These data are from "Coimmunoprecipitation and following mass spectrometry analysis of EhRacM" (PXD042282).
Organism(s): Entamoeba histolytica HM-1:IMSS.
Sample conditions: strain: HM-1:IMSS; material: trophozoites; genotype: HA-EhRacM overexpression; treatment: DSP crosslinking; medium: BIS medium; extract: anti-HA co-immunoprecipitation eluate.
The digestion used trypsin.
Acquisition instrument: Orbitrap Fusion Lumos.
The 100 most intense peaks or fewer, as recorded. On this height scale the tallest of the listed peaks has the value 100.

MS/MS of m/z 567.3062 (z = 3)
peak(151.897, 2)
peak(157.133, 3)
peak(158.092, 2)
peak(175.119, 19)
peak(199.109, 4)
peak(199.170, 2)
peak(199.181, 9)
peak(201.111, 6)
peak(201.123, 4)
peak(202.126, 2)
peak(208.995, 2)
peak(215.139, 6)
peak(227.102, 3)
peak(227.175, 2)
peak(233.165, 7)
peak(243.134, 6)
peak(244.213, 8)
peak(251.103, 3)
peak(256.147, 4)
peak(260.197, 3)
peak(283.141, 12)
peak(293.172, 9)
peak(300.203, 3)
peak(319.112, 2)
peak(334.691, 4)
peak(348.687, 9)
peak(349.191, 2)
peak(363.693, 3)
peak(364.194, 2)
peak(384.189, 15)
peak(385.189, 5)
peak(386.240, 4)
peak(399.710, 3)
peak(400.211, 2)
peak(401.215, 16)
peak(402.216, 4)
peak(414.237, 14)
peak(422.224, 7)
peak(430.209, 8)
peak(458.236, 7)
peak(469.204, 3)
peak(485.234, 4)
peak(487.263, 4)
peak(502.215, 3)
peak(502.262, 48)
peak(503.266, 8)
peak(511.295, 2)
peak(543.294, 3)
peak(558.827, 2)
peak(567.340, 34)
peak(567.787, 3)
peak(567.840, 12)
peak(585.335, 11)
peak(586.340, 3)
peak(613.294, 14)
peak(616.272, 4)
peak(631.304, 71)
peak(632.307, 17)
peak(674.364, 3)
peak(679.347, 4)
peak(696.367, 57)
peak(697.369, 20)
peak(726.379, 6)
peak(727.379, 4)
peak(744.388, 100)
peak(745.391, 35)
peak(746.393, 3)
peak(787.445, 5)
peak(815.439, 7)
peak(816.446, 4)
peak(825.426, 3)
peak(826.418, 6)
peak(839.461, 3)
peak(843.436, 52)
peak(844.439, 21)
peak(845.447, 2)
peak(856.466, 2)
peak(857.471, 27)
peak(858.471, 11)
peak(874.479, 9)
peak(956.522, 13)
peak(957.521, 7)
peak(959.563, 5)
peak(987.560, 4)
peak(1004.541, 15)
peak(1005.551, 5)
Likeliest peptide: KVDAPGQFIIETPER, 0.99
Molecular formula: C76H122N20O24; Precursor mass error: +1.6 ppm; Cleavages seen: 9 of 14; Source protein: Nuclease domain containing protein (EHI_101240, C4M8B5); Residues: 186-200; Organism: Entamoeba histolytica; Neutral mass: 1698.897 Da; Residues the ladder does not order: K1-A4, G6-Q7, P13-E14
Labelled peaks:
* 175.119 = y1 +R
* 401.215 = y3 +PE
* 201.111 = y3(2+)
* 502.262 = y4 +T
* 631.304 = y5 +E
* 744.388 = y6 +I
* 857.471 = y7 +I
* 1004.541 = y8 +F
* 414.237 = b4
* 256.147 = b5(2+) +P
* 696.367 = b7 +GQ
* 348.687 = b7(2+)
* 843.436 = b8 +F
* 422.224 = b8(2+)
* 956.522 = b9 +I
* 158.092 = y1-NH3
* 384.189 = y3-NH3
* 485.234 = y4-NH3
* 613.294 = y5-H2O
* 726.379 = y6-H2O
* 363.693 = y6-H2O(2+)
* 839.461 = y7-H2O
* 199.109 = b4-NH3(2+)
* 825.426 = b8-H2O
* 386.240 = a4
* 815.439 = a8
* 199.181 = int II-CO
* 215.139 = int IE-CO
* 227.102 = int PE
* 227.175 = int II
* 243.134 = int IE
* 283.141 = int PGQ
* 430.209 = int PGQF
* 543.294 = int PGQFI
* 349.191 = b7(2+) iso1
* 364.194 = y6-H2O(2+) iso1
* 385.189 = y3-NH3 iso1
* 402.216 = y3 iso1
* 503.266 = y4 iso1
* 632.307 = y5 iso1
* 697.369 = b7 iso1
* 727.379 = y6-H2O iso1
* 745.391 = y6 iso1
* 746.393 = y6 iso2
* 816.446 = a8 iso1
* 844.439 = b8 iso1
* 845.447 = b8 iso2
* 858.471 = y7 iso1
* 957.521 = b9 iso1
* 1005.551 = y8 iso1